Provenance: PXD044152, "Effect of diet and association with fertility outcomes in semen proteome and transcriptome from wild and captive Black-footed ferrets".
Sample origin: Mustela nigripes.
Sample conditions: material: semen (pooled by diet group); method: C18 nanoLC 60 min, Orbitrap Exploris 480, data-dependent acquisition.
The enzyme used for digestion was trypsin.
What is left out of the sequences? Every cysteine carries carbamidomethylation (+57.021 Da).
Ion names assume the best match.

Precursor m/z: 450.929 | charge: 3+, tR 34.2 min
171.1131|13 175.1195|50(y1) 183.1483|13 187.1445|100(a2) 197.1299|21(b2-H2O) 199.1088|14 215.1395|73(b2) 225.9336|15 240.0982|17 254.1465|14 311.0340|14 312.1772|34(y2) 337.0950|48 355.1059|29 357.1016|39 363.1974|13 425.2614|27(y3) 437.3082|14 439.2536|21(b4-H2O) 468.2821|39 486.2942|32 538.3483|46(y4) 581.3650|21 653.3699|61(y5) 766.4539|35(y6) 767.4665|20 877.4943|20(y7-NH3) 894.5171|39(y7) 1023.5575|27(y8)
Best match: LTLEQIDLIHR
Posterior probability: 0.99
Share of listed intensity explained: 61% | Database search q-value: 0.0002 | Observed mass: 1349.765 Da | Order not shown by the fragments: L1-T2